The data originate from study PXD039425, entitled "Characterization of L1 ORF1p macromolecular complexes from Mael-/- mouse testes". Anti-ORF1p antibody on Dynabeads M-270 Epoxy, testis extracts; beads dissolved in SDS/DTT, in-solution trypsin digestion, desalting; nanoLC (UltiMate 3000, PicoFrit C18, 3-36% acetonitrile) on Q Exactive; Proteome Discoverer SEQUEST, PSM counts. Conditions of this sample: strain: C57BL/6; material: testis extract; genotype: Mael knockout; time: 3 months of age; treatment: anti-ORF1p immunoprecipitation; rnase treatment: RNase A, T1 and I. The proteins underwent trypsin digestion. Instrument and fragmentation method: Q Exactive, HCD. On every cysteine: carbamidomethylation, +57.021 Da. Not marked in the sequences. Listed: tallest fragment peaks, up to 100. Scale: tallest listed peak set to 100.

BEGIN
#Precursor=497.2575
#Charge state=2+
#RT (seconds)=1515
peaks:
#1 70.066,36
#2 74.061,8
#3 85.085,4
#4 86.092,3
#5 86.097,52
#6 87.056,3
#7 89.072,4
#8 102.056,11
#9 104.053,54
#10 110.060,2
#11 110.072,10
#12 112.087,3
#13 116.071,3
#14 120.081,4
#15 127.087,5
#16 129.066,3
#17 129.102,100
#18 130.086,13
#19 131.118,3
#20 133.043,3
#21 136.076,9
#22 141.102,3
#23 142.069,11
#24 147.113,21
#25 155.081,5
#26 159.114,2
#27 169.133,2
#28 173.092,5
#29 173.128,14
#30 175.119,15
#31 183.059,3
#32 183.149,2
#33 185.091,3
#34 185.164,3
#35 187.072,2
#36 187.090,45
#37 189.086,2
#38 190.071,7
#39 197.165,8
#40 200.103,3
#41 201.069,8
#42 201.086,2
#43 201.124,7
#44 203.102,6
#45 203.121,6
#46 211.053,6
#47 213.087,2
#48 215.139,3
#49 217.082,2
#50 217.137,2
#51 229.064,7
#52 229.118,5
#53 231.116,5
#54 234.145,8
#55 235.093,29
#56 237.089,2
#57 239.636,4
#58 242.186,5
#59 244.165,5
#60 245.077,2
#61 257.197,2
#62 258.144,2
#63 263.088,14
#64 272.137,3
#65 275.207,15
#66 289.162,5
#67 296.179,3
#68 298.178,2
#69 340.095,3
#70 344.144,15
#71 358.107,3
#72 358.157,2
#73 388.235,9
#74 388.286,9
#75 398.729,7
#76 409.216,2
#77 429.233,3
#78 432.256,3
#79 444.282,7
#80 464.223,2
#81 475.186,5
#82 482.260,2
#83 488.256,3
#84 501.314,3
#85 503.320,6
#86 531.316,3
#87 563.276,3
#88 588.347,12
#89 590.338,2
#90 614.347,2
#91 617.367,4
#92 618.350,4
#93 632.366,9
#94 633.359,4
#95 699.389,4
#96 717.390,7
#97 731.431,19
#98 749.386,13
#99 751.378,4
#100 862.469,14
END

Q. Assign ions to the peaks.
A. [(147.11, "y1"), (275.21, "y2"), (503.32, "y4"), (632.37, "y5"), (731.43, "y6"), (862.47, "y7"), (263.09, "b2"), (129.10, "y1-H2O"), (130.09, "y1-NH3"), (257.20, "y2-H2O"), (614.35, "y5-H2O"), (245.08, "b2-H2O"), (344.14, "b3-H2O"), (235.09, "a2"), (488.26, "prec-H2O++"), (475.19, "MVED internal"), (86.10, "L/I immonium"), (102.06, "E immonium"), (104.05, "M immonium")]

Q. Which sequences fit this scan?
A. MMVEDIKK - secure